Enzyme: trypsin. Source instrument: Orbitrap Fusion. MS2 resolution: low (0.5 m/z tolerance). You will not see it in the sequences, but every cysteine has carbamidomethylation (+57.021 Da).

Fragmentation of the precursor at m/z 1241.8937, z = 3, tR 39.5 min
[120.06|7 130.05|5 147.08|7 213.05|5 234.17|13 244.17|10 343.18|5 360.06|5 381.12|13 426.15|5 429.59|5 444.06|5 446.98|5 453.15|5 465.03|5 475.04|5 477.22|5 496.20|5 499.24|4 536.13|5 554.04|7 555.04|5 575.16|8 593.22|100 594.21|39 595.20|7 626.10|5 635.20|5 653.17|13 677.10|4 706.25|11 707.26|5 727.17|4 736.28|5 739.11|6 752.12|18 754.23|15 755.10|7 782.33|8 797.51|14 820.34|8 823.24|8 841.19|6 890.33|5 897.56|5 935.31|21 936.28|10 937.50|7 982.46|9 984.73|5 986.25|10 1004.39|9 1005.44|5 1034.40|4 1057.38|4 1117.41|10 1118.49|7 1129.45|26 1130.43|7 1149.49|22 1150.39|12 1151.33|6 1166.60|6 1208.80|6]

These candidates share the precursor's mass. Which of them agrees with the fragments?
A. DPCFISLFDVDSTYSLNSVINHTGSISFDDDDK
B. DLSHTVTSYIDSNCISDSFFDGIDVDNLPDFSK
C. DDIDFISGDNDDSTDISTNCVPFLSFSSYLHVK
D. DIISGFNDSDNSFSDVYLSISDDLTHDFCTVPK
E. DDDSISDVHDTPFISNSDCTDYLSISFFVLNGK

Answer B: DLSHTVTSYIDSNCISDSFFDGIDVDNLPDFSK. The matched b and y ions number 6 for A, 20 for B, 2 for C, 5 for D and 5 for E.

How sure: 0.99
What each peak is: y5 at 593.22, y5 13C at 594.21, y10 at 1149.49, y8 at 935.31, b7 at 754.23, b14^2 at 797.51, y2 at 234.17, b6 at 653.17, y3 at 381.12, y10 13C at 1150.39, y6 at 706.25, b10 at 1117.41, y8 13C at 936.28, b9 at 1004.39, y7 at 820.34, y5-H2O or y10^2 at 575.16, b8-H2O at 823.24, b10 13C at 1118.49, imm. F at 120.06, b5 at 554.04, b7 13C at 755.10, y1 at 147.08, b8 at 841.19, b9 13C at 1005.44, b6-H2O at 635.20, b4 at 453.15, y6 13C at 707.26, b7-H2O at 736.28, y4 at 496.20, b5-H2O at 536.13, y1-NH3 at 130.05, b16^2 at 897.56, y9 at 1034.40